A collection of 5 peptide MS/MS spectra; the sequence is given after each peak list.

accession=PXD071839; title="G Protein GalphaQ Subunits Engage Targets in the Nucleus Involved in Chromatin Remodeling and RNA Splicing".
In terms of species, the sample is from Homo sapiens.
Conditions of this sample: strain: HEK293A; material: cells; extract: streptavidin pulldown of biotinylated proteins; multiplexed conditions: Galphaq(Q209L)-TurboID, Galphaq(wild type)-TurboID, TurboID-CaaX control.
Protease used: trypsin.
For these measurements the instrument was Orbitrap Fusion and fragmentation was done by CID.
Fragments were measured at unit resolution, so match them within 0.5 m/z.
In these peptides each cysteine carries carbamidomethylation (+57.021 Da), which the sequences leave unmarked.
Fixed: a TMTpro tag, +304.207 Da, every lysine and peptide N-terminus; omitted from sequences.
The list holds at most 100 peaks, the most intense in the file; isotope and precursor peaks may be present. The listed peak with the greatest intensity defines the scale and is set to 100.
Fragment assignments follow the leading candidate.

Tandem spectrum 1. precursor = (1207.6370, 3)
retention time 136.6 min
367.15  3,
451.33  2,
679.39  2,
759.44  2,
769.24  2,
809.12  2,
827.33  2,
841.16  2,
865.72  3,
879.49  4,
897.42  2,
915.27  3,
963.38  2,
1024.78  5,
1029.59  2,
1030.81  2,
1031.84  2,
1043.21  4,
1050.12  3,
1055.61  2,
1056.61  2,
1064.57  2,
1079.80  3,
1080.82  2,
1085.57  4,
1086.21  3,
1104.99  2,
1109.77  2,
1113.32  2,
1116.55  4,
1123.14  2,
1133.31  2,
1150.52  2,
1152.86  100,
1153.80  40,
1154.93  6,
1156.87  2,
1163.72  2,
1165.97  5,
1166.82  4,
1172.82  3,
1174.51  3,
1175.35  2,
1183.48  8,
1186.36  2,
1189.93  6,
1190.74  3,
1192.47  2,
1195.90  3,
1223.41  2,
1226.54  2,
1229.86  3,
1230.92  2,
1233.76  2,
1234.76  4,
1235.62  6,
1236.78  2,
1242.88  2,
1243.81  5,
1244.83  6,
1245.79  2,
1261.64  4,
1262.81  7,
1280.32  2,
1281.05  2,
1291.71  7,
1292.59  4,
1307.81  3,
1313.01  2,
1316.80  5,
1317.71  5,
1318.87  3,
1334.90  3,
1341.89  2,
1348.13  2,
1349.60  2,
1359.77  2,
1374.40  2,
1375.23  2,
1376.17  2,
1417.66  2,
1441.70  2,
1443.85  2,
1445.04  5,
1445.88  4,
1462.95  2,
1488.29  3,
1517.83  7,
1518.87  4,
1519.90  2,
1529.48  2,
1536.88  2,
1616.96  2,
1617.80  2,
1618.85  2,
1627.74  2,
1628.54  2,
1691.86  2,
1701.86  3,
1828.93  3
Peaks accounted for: 879.49 y5; 1517.83 y11; 1618.85 y12 +T; 1229.86 y20++; 1374.40 y22++ +CE; 1291.71 b9; 1616.96 b12 +PDI; 1828.93 b14 +LV; 1292.59 b9 M+1; 1518.87 y11 M+1; 1617.80 b12 M+1
Top hit: SATPVNCEQPDILVSSTPINEGQTVLDK
Reliability: fairly high
Alternative assignments: none
Error: -0.2 ppm
Matched intensity: 9%
Order taken from the database: S1-N6, C7-E8, P10-I12, L13-V14, P18-Q23, T24-K28

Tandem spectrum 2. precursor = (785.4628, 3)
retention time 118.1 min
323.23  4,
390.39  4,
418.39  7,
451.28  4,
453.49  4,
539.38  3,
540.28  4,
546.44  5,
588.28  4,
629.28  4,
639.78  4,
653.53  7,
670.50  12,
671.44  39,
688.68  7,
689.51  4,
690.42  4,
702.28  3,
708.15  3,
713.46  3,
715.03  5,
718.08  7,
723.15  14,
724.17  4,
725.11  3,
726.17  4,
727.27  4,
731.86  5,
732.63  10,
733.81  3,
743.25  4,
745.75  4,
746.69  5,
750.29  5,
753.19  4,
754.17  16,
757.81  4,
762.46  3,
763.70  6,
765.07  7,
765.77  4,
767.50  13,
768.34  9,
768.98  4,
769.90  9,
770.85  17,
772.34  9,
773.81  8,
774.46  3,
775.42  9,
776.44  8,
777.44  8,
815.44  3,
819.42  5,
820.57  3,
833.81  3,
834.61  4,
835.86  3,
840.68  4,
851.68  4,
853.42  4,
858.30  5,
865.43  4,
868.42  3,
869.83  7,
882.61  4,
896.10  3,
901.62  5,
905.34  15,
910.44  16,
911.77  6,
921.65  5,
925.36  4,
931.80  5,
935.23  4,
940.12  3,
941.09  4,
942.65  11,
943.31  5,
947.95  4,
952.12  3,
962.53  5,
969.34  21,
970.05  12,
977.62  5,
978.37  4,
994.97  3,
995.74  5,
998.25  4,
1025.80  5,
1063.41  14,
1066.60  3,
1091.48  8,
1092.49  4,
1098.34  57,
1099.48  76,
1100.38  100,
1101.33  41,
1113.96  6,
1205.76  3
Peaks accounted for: 451.28 y1 +K; 910.44 y6; 1066.60 y7 +R; 905.34 y15++; 969.34 y16++ +Q; 418.39 b1 +L; 546.44 b2 +Q; 819.42 b5 +AAM; 977.62 b7 +AS; 723.15 b11++; 670.50 b4-H2O; 671.44 b4-NH3; 820.57 b5 M+1
Top hit: LQAAMASVIVRPSSSTK
Reliability: high
Alternative assignments: none
Error: +0.7 ppm
Matched intensity: 17%
Order taken from the database: A3-M5, A6-S7, V8-V10, P12-T16

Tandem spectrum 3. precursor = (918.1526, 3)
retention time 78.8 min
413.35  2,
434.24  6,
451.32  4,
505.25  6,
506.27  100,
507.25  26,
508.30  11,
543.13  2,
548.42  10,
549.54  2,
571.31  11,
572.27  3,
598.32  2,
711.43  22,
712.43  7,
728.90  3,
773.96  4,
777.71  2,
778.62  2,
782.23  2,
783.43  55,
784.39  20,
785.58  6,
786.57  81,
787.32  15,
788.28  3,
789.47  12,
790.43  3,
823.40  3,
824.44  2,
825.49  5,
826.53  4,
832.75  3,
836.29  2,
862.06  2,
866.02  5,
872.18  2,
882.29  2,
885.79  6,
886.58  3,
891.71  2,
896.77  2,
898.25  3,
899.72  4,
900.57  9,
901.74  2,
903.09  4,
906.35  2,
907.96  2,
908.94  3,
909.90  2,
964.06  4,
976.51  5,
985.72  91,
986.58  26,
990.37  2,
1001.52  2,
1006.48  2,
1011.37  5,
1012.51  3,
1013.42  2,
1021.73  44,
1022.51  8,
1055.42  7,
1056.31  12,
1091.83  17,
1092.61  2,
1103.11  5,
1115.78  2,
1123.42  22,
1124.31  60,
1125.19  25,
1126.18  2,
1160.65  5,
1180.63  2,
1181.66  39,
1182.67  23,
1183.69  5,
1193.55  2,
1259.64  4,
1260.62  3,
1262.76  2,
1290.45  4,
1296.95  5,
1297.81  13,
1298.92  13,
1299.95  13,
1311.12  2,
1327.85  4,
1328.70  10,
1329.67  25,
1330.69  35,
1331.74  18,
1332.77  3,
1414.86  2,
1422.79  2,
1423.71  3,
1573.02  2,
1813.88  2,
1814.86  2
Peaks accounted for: 451.32 y1 +K; 548.42 y2 +P; 711.43 y3 +Y; 1181.66 y7; 985.72 y12++; 1091.83 y14++ +PD; 434.24 b1 +E; 571.31 b2 +H; 783.43 b4 +PD; 728.90 b8++; 786.57 b9++ +D; 964.06 b12++ +PEE; 1021.73 b13++ +D; 1103.11 b14++ +Y; 1006.48 b7-H2O; 549.54 y2 M+1; 572.27 b2 M+1; 712.43 y3 M+1; 784.39 b4 M+1; 1182.67 y7 M+1
Top hit: EHPDPGSKDPEEDYPK
Reliability: high
Alternative assignments: none
Error: +6.8 ppm
Matched intensity: 41%
Order taken from the database: P3-D4, P5-K8, P10-E12

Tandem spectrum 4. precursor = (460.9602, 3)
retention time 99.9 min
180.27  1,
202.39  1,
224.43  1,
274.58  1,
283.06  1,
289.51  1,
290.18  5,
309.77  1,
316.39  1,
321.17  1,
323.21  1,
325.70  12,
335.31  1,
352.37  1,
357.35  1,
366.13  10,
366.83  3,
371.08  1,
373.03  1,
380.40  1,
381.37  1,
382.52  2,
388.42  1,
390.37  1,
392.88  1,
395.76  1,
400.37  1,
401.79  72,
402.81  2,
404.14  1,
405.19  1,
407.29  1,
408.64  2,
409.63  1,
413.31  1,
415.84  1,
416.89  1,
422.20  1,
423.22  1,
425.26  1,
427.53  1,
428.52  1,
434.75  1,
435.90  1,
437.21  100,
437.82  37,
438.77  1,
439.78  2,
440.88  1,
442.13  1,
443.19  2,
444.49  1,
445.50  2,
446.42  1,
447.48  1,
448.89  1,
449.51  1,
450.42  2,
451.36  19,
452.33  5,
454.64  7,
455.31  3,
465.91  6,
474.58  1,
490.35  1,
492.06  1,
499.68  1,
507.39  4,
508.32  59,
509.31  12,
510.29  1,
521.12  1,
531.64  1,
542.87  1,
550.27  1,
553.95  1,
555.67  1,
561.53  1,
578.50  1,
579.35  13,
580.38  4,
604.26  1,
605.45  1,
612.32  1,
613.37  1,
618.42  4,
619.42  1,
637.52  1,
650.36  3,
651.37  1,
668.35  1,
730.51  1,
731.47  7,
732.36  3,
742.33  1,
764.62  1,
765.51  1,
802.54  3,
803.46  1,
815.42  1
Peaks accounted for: 451.36 y1 +K; 508.32 y2 +G; 579.35 y3 +A; 290.18 y3++; 650.36 y4 +A; 325.70 y4++; 382.52 y5++ +I; 618.42 b3 +EAL; 731.47 b4 +I; 366.13 b4++; 802.54 b5 +A; 401.79 b5++; 437.21 b6++ +A; 452.33 y1 M+1; 509.31 y2 M+1; 580.38 y3 M+1; 619.42 b3 M+1; 651.37 y4 M+1; 732.36 b4 M+1; 803.46 b5 M+1
Top hit: EALIAAGK
Reliability: high
Alternative assignments: none
Error: -3.3 ppm
Matched intensity: 73%
Order taken from the database: E1-L3

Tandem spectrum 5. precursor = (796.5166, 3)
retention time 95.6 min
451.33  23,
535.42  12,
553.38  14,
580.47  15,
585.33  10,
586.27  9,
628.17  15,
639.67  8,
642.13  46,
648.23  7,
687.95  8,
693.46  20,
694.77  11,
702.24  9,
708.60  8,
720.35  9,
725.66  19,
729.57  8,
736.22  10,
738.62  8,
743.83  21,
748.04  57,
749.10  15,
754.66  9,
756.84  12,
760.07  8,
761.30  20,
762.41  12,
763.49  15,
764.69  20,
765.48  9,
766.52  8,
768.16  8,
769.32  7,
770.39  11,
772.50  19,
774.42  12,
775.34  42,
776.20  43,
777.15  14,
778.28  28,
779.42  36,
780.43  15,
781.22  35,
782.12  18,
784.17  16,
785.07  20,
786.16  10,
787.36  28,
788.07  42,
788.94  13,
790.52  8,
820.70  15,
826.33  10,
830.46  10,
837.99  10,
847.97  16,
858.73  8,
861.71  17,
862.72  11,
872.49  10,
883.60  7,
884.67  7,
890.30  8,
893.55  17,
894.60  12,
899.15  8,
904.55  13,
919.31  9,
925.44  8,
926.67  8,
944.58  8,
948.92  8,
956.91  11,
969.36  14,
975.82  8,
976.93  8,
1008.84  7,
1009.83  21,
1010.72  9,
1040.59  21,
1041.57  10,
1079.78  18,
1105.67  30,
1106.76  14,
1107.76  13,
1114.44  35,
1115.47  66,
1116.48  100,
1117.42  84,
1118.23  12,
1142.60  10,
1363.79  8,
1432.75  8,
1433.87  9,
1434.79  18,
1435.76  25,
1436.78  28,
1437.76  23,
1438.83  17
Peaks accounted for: 451.33 y1 +K; 580.47 y2 +E; 693.46 y3 +L; 893.55 y5 +TV; 1008.84 y6 +D; 1105.67 y7 +P; 553.38 y7++; 826.33 y9++ +KI; 642.13 b3++ +KKI; 748.04 b5++ +PD; 847.97 b7++ +TV; 904.55 b8++ +L; 969.36 b9++ +E; 894.60 y5 M+1; 1106.76 y7 M+1
Top hit: KKIPDTVLEK
Reliability: high
Alternative assignments: none
Error: -1.1 ppm
Matched intensity: 18%
Order taken from the database: K2-I3, T6-V7